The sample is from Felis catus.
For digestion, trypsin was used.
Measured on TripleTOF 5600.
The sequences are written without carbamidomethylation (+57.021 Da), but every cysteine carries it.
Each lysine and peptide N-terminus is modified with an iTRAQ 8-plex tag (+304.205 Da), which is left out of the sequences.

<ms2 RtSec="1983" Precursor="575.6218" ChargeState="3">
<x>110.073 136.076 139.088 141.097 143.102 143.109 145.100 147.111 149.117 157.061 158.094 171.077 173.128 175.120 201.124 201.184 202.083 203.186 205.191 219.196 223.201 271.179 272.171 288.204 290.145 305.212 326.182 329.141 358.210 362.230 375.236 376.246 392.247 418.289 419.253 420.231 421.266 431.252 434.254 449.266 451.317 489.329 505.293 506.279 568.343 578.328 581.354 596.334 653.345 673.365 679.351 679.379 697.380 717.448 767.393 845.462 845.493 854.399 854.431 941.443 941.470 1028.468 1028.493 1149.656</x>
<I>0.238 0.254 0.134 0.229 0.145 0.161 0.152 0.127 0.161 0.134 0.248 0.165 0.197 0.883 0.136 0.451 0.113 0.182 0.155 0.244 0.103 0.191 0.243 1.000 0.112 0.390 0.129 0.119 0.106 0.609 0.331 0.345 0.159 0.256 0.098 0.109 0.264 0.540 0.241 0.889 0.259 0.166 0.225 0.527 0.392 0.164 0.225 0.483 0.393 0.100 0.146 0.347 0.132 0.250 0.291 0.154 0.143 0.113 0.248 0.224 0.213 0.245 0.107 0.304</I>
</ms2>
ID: GSFTSSSNFMSIR
Chance of being right: 0.99
Modifications: only the fixed ones; Error: -4.1 ppm; Bond coverage: 12 of 12; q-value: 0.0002
Fragment matches:
- y2, 288.20
- b2, 449.27
- y1, 175.12
- b1, 362.23
- b2-18, 431.25
- y4, 506.28
- b3, 596.33
- y5, 653.35
- a3, 568.34
- whole tag, 305.21
- b4-18, 679.38
- y3, 375.24
- y6, 767.39
- a2, 421.27
- y1-17, 158.09
- y7, 854.43
- y8, 941.44
- internal SI-28, 173.13
- y2-17, 271.18
- b3-18, 578.33
- internal SI, 201.12
- b4, 697.38
- internal SN, 202.08
- y9, 1028.49
- y3-17, 358.21